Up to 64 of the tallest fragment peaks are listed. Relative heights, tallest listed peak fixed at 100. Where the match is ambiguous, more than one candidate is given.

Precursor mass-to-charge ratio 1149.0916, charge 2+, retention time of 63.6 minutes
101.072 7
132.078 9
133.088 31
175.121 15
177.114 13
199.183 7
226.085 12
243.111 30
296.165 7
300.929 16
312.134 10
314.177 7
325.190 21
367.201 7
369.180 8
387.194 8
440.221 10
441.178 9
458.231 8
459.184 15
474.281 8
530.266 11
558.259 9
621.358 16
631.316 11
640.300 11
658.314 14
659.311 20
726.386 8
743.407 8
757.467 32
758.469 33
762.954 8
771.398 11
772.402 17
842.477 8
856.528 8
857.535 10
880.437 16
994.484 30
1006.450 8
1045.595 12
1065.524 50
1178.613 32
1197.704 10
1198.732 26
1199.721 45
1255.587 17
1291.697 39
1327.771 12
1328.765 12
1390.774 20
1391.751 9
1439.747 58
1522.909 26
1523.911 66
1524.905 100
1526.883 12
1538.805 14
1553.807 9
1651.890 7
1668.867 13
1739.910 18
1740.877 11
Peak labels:
ion	m/z
y1	175.121
y3	474.281
y4	621.358
y7	880.437
y8	994.484
y9	1065.524
y10	1178.613
y11	1291.697
y12	1390.774
y13	1553.807
y14	1668.867
y15	1739.910
b2	243.111
b4	459.184
b5	558.259
b9	1006.450
b2-NH3	226.085
b3-H2O	312.134
b4-H2O	441.178
a5	530.266
internal SEVA	387.194
Imm-Q	101.072
Putative peptide: NQSEVADYVLLANGSDFWLR
Certainty: 90%
Mods: none | Formula: C103H153N27O33 | Calculated mass: 2296.1124 Da | Precursor mass error: +24.5 ppm | Explained intensity: 33% | Cleavages seen: 14 of 19 | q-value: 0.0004 | Observed mass: 2296.169 Da | Specificity: one end was not made by the enzyme | Order taken from the database: N1-Q2, S3-E4, G14-D16, W18-L19

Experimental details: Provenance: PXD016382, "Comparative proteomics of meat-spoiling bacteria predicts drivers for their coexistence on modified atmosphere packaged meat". The sample: material: bacterial cells; medium: meat simulation medium; time: exponential growth phase. Cleaved with trypsin. Instrument used: Q Exactive HF-X. Fragmentation used: HCD.